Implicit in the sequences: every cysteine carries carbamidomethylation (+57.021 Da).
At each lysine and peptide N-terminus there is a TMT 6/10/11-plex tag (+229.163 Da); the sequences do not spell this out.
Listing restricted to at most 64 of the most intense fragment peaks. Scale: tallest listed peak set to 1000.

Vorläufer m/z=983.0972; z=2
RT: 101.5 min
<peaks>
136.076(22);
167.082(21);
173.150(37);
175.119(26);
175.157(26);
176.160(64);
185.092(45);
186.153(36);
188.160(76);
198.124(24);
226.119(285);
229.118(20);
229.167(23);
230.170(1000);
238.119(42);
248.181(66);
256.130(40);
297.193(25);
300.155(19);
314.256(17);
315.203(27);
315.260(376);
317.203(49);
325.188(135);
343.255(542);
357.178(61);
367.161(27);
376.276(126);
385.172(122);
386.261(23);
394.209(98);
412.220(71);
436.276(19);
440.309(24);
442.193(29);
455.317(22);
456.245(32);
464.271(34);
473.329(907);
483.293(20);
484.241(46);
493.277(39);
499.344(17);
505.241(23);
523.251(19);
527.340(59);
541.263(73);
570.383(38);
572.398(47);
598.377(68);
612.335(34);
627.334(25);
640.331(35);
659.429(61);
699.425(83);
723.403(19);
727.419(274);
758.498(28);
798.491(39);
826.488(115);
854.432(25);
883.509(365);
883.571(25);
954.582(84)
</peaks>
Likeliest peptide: LPSAEVGVPQVSVPK
Confidence: almost certain
Mods: only the fixed ones | Molecular formula: C84[13C]8H155N19[15N]2O25 | Source protein: Periaxin (Prx, O55103) | Location: 241-255 | Precursor neutral mass: 1964.180 Da
Fragment ions: {"y1": 376.276, "y2": 473.329, "y3": 572.398, "y4": 659.429, "y5": 758.498, "b1": 343.255, "b2": 440.309, "b3": 527.340, "b4": 598.377, "b5": 727.419, "b6": 826.488, "b7": 883.509, "y2-H2O": 455.317, "a1": 315.260, "a3": 499.344, "a4": 570.383, "a5": 699.425, "a6": 798.491, "internal-PS-H2O": 167.082, "internal-PS": 185.092, "internal-PQ-CO": 198.124, "internal-PQ": 226.119, "internal-EV": 229.118, "internal-PSA-H2O": 238.119, "internal-PSA": 256.130, "internal-AEV": 300.155, "internal-VPQ": 325.188, "internal-AEVG": 357.178, "internal-PSAE": 385.172, "internal-PQVS": 412.220, "internal-PSAEV": 484.241, "internal-PSAEVG": 541.263, "whole tag": 230.170}

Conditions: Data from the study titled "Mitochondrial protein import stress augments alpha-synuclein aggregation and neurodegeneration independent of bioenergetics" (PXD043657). Organism: Mus musculus. Sample details: material: spinal cord, Triton X-100 insoluble fraction; extract: 0.5% Triton X-100 insoluble fraction. Proteins were proteolysed with trypsin. These spectra were measured on Orbitrap Fusion Lumos.